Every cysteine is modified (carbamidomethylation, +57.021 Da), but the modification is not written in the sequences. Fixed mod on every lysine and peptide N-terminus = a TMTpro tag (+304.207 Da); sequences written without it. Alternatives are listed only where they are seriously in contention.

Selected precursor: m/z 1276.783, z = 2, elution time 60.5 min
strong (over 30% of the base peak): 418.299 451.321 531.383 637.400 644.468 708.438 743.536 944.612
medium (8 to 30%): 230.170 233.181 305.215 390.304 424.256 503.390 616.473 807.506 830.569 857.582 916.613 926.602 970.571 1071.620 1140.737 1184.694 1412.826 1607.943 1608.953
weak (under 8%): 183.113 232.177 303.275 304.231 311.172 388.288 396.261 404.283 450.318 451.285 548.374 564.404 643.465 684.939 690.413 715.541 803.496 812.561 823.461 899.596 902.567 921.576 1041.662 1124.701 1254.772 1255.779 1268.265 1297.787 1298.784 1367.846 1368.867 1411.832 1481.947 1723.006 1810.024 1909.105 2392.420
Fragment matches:
- 451.321: y1
- 637.400: y2
- 708.438: y3
- 807.506: y4
- 970.571: y5
- 1071.620: y6
- 1184.694: y7
- 1297.787: y8
- 1412.826: y9
- 1810.024: y13
- 418.299: b1
- 531.383: b2
- 644.468: b3
- 743.536: b4
- 830.569: b5
- 944.612: b6
- 1041.662: b7
- 1140.737: b8
- 812.561: b5-H2O
- 926.602: b6-H2O
- 390.304: a1
- 503.390: a2
- 616.473: a3
- 715.541: a4
- 916.613: a6
- 1268.265: precursor-NH3²⁺
- 311.172: int. NPV
- 305.215: intact tag
- 1298.784: y8 13C
Matches:
1. LLIVSNPVDILTYVAWK | 85%
Elemental formula: C110[13C]14H200N22[15N]4O30 | Calculated mass: 2551.5275 Da | Matched intensity: 81% | Bonds covered: 16 of 16 | Neutral mass: 2551.551 Da

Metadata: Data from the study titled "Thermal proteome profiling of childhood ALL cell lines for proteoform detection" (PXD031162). The analysed material came from Homo sapiens. Recorded for this sample: material: cells; health: childhood B cell precursor acute lymphoblastic leukemia; extract: soluble protein after heat treatment; fraction: 56. Enzyme: trypsin. Instrument used: Q Exactive HF. Fragmentation used: HCD.